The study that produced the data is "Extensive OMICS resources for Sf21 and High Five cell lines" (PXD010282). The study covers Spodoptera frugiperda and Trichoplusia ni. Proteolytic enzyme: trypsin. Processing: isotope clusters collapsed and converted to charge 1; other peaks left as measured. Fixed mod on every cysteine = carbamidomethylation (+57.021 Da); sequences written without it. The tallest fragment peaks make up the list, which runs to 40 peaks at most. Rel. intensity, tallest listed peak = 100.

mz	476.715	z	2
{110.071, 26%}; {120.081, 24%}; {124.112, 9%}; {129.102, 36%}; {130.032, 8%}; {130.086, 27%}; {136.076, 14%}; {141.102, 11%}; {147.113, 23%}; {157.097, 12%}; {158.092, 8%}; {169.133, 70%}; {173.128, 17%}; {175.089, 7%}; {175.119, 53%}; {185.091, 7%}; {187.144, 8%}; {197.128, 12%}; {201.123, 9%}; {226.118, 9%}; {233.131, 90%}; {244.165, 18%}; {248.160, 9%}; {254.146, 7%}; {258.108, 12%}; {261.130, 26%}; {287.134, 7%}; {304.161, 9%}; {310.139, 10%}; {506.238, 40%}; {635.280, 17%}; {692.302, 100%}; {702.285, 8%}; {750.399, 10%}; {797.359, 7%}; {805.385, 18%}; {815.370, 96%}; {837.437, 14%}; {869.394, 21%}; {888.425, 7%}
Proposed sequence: M(ox)LGEAMER
Match probability: 0.99
Close rivals: none found
PTMs: oxidation on M1
Calculated mass: 951.4154 Da
Precursor neutral mass: 951.415 Da
Peak identities:
158.09  y1-NH3
175.12  y1
197.13  b2-CH4SO
233.13  a2
258.11  internal-GEA
287.13  y2-NH3
304.16  y2
506.24  y4
635.28  y5
692.30  y6
805.39  y7